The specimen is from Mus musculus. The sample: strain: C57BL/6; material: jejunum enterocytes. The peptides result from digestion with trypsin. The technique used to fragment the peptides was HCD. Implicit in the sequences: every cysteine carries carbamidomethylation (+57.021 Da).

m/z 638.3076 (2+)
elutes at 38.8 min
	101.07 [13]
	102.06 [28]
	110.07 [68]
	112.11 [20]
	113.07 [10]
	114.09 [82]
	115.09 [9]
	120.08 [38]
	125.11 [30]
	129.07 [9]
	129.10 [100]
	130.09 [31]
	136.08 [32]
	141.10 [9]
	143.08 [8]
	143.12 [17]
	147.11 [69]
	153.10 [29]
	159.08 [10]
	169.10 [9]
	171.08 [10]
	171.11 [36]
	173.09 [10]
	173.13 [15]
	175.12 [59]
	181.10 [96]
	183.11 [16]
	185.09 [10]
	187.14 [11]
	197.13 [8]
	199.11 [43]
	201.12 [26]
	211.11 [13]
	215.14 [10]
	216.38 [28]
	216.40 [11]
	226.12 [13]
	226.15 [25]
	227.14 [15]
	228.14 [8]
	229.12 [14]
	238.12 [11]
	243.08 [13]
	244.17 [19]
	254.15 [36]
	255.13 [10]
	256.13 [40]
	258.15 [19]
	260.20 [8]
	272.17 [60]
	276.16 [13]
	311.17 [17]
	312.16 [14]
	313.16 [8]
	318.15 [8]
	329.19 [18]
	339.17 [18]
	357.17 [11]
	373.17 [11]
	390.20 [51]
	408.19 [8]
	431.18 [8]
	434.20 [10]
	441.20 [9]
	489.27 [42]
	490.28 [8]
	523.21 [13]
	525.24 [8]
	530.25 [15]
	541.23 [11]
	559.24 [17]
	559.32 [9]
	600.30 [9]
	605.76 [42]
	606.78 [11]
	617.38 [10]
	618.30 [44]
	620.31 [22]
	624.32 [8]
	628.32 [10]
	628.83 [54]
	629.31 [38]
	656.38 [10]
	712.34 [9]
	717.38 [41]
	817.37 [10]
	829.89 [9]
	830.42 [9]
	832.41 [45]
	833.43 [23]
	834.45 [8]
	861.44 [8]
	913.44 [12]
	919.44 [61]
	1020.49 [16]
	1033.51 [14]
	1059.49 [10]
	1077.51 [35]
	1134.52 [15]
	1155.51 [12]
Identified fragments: 147.11 = y1 +K, 276.16 = y2 +E, 390.20 = y3 +N, 489.27 = y4 +V, 717.38 = y6 +VE, 832.41 = y7 +D, 919.44 = y8 +S, 1020.49 = y9 +T, 1077.51 = y10 +G, 1134.52 = y11 +G, 199.11 = b2 +(ac)-VG, 256.13 = b3 +G, 357.17 = b4 +T, 559.24 = b6 +SD, 129.10 = y1-18, 130.09 = y1-17, 258.15 = y2-18, 373.17 = y3-17, 600.30 = y5-18, 408.19 = y7-17^2+, 1059.49 = y10-18, 530.25 = y10-18^2+, 181.10 = b2-18, 238.12 = b3-18, 339.17 = b4-18, 541.23 = b6-18, 114.09 = a1, 171.11 = a2, 228.14 = a3, 329.19 = a4, 159.08 = internal GT, 201.12 = internal VE-28, 211.11 = internal VE-18, 229.12 = internal VE, 431.18 = internal SDVE, 102.06 = imm. E
Sequences that fit:
1. (ac)-VGGTSDVEVNEK (high, 90%)
Modifications: acetylation on the N-terminus; Elemental formula: C52H86N14O23; Precursor error: +1.3 ppm; Matched intensity: 48%; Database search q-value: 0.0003; Organism: Mus musculus; Precursor neutral mass: 1274.601 Da; Stretches of unproven order: V7-E8